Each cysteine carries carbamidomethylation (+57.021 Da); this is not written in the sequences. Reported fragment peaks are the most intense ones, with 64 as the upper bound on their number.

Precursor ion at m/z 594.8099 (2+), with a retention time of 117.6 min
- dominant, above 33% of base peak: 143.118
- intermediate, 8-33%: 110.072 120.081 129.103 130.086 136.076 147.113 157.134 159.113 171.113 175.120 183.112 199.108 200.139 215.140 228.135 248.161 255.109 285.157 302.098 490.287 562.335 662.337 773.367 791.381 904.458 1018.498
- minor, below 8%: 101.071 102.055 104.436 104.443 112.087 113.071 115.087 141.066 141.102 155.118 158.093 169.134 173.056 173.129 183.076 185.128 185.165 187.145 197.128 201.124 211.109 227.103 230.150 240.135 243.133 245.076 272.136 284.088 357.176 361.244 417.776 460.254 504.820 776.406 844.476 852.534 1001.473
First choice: GINLEGDELTK, probability 99%
Elemental formula: C50H85N13O20; From protein: TRAP transporter, 4TM/12TM fusion protein (L490_3056, A0ABR4RC04); Location: 755-765; Taxon: Bordetella bronchiseptica; Order not fixed by the main ion series: G1-I2, G6-D7
Peak identities: 102.06 (Imm-E), 129.10 (y(1)-H2O), 130.09 (y(1)-NH3), 143.12 (a(2)), 147.11 (y(1)), 171.11 (b(2)), 173.06 (internal-GD), 187.15 (internal-LT-CO), 197.13 (internal-LT-H2O), 200.14 (internal-IN-CO), 215.14 (internal-LT), 228.14 (internal-IN), 230.15 (y(2)-H2O), 243.13 (internal-LE), 245.08 (internal-DE), 248.16 (y(2)), 284.09 (internal-EGD-H2O), 285.16 (b(3)), 302.10 (internal-EGD), 357.18 (internal-NLE), 361.24 (y(3)), 490.29 (y(4)), 662.34 (y(6)), 773.37 (y(7)-H2O), 791.38 (y(7)), 904.46 (y(8)), 1001.47 (y(9)-NH3), 1018.50 (y(9))

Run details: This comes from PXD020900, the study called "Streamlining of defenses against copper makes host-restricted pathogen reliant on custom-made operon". The sample derives from Bordetella bronchiseptica. The sample: material: cells; medium: Stainer-Scholte medium. Digestion protease: trypsin. Spectra were acquired on Q Exactive.